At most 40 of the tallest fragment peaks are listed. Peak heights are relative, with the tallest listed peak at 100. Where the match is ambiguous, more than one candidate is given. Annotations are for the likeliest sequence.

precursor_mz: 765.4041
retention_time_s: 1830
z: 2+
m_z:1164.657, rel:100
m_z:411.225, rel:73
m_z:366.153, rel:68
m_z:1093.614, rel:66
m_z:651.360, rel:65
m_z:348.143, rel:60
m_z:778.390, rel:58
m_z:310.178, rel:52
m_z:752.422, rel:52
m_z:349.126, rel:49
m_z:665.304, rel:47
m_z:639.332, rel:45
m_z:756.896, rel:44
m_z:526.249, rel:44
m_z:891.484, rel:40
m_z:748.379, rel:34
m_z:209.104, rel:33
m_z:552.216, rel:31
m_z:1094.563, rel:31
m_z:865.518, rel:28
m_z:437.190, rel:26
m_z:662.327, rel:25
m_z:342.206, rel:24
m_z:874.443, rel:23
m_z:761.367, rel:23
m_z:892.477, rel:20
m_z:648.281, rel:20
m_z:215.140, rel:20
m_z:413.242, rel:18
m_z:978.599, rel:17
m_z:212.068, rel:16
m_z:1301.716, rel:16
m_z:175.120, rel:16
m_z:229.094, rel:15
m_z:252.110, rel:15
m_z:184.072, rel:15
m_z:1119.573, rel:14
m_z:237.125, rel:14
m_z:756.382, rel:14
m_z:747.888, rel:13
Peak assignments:
209.104 → int. HA
212.068 → b2-NH3
229.094 → b2
252.110 → int. NH
310.178 → y2
342.206 → int. DLI
348.143 → b3-H2O
349.126 → b3-NH3
366.153 → b3
411.225 → y3
413.242 → int. ADLI
437.190 → b4
526.249 → y4
552.216 → b5
639.332 → y5
648.281 → b6-NH3
651.360 → y11++
665.304 → b6
752.422 → y6
756.896 → prec-NH3++
761.367 → b7-NH3
778.390 → b7
865.518 → y7
874.443 → b8-NH3
891.484 → b8
978.599 → y8
1093.614 → y9
1119.573 → b10
1164.657 → y10
1301.716 → y11
Ranking:
* NNHADLILLDTYK (99%)
Chemical formula: C68H108N18O22; Calculated mass: 1528.7886 Da; Share of listed intensity explained: 85%; Bonds covered: 10 of 12

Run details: Sample conditions: organism: Plasmodium falciparum; strain: NF54; extract: streptavidin pull-down of biotinylated proteins; method: nanoLC-MS/MS Orbitrap Exploris 480 DDA positive mode. Digestion of the proteins employed trypsin. Precursors were fragmented using HCD.